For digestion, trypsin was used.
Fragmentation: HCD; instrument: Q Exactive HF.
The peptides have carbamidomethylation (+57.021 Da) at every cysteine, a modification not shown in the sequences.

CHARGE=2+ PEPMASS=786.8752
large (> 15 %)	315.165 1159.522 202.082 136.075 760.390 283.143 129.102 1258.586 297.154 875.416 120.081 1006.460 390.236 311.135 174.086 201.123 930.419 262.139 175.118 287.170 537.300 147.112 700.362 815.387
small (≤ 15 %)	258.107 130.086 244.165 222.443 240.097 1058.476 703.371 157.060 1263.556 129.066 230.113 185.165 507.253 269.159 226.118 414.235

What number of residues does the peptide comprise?
The peptide has 13 residues.

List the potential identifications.
NSLVTQDDYFKDK, firm

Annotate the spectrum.
120.081,imm F
129.102,y1-H2O
130.086,y1-NH3
136.075,imm Y
147.112,y1
174.086,a2
201.123,int(SL)
202.082,b2
230.113,int(TQ)
262.139,y2
283.143,int(YF-CO)
287.170,a3
297.154,b3-H2O
311.135,int(YF)
315.165,b3
390.236,y3
414.235,b4
537.300,y4
700.362,y5
815.387,y6
930.419,y7
1058.476,y8
1159.522,y9
1258.586,y10

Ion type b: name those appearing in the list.
b2, b3 and b4.

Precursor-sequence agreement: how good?
The theoretical value, m/z 786.8807, yields a relative error of -6.9 ppm.

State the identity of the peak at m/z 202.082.
The peak at m/z 202.082 is assigned to b2, which represents the first 2 residues (NS), charge 1+.